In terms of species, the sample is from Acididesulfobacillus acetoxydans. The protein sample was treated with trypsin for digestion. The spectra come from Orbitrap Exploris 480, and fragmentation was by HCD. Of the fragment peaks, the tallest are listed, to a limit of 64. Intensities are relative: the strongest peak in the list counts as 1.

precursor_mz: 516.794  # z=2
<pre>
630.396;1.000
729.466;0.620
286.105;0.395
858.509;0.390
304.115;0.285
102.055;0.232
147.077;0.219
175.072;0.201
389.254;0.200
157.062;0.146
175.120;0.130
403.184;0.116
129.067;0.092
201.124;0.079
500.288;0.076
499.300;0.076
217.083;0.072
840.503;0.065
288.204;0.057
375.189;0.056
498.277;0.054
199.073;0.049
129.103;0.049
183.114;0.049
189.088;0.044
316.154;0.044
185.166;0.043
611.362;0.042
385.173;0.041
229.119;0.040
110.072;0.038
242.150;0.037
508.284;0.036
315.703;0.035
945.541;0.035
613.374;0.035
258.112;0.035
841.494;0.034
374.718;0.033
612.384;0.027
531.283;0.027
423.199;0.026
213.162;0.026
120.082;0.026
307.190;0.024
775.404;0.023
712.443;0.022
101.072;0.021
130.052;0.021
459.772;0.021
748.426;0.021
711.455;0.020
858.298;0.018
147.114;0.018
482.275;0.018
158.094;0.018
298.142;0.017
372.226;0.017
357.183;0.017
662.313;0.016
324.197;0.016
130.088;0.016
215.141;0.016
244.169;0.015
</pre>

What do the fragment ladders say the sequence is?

The precursor m/z of 516.794 at charge 2+ translates to a neutral mass of 1031.573 Da.

From the C-terminus, the y series, with water plus one proton (19.018) as its origin:
y1 175.120: +156.102 = R
y2 288.204: +113.084 = L/I
y3 389.254: +101.050 = T
y5 630.396: +241.142 = a gap that could be L/I + Q
y6 729.466: +99.070 = V
y7 858.509: +129.043 = E
y8 945.541: +87.032 = S
Last y ion to MH+: 87.04 = S

b series, N-terminal end first, starting from the mass of a proton (1.007):
b2 175.072: +174.065 = a gap that could be A + C, or S + S
b3 304.115: +129.043 = E
b4 403.184: +99.069 = V

Sequence with mass gaps: SSEV[241.142 Da]TLR. L is written for L/I.

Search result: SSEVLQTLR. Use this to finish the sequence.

Gap 241.142 -> LQ (241.143)
Total: 1031.561 Da calculated, 1031.573 Da from the precursor.

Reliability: confident
Fragment matches: 630.396: y5, 729.466: y6, 286.105: b3-H2O, 858.509: y7, 304.115: b3, 102.055: imm. E, 147.077: a2, 175.072: b2, 389.254: y3, 157.062: b2-H2O, 175.120: y1, 403.184: b4, 201.124: internal EV-CO, 500.288: y4-NH3, 499.300: y4-H2O, 217.083: internal SE, 840.503: y7-H2O, 288.204: y2, 375.189: a4, 199.073: internal SE-H2O, 189.088: internal SE-CO, 316.154: internal SEV, 185.166: internal VL-CO, 385.173: b4-H2O, 229.119: internal EV, 242.150: internal LQ, 315.703: y5++, 945.541: y8, 613.374: y5-NH3, 612.384: y5-H2O, 213.162: internal VL, 307.190: y5-NH3++, 712.443: y6-NH3, 101.072: imm. Q, 711.455: y6-H2O, 158.094: y1-NH3, 298.142: internal SEV-H2O, 372.226: y3-NH3, 215.141: internal TL